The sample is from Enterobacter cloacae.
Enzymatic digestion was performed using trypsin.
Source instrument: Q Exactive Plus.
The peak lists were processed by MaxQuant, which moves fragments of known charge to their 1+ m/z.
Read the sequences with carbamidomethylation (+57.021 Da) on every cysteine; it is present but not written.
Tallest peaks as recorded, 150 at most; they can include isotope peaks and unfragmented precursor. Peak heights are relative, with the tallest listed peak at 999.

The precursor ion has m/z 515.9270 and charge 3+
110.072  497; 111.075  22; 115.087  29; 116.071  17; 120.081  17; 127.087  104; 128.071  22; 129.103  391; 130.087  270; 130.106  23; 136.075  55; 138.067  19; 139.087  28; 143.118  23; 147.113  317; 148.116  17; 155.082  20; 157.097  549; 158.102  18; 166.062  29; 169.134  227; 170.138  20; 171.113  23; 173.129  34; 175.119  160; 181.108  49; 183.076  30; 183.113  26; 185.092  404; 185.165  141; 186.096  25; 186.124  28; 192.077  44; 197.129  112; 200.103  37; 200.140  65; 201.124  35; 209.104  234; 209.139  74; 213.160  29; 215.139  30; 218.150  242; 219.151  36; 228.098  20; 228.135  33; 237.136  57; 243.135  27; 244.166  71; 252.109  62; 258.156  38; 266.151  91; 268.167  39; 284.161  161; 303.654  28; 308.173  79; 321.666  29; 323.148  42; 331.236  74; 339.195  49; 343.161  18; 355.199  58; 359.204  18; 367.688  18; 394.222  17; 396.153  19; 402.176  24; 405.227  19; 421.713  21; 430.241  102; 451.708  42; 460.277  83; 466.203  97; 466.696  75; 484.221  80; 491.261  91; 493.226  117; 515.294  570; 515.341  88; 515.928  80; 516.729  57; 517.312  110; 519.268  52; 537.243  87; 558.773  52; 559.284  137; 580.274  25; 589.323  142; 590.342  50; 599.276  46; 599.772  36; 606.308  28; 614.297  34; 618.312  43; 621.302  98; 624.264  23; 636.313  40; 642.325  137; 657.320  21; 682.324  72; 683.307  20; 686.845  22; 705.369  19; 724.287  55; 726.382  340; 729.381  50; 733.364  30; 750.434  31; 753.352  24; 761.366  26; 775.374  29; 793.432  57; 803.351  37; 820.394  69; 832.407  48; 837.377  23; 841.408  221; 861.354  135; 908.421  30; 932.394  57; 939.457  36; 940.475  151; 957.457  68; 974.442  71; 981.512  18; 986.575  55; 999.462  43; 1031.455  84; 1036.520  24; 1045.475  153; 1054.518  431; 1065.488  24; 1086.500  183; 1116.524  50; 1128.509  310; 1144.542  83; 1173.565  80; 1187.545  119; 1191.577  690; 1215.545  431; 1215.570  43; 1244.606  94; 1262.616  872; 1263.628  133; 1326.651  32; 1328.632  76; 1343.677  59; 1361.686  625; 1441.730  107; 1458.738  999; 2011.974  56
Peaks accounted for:
y1	147.113
y2	218.150
y3	331.236
y4	460.277
y5	589.323
y6	726.382
y7	841.408
y8	940.475
y9	1054.518
y10	1191.577
y11	1262.616
y12	1361.686
y13	1458.738
b2	185.092
b3	284.161
b4	355.199
b6	606.308
b6^2	303.654
b7	705.369
b8	820.394
b9	957.457
b10	1086.500
b11	1215.545
b12	1328.632
y1-H2O	129.103
y1-NH3	130.087
y2-H2O	200.140
y2-NH3	201.124
y10-H2O	1173.565
y11-H2O	1244.606
y12-H2O	1343.677
b3-H2O	266.151
a2	157.097
a11	1187.545
precursor^3	515.928
VA-CO internal	143.118
PV-CO internal	169.134
VA internal	171.113
AH-CO internal	181.108
PV internal	197.129
AH internal	209.104
EI-CO internal	215.139
EI internal	243.135
HN internal	252.109
PVA internal	268.167
VAH internal	308.173
AHN internal	323.148
HEE internal	396.153
PVAH internal	405.227
HNVD internal	466.203
PVAHN internal	519.268
Imm-H	110.072
Imm-H+i	111.075
y1-H2O+i	130.106
y1+i	148.116
a2+i	158.102
PV-CO internal+i	170.138
b2+i	186.096
y2+i	219.151
y11+i	1263.628
Call: SPVAHNVDHEEIAK
Probability correct: 99%
PTMs: none | Calculated mass: 1544.7583 Da | Error: +0.5 ppm | Share of listed intensity explained: 66% | Backbone bonds with an ion: 13 of 13 | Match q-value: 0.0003 | Neutral mass: 1544.759 Da | Order not shown by the fragments: none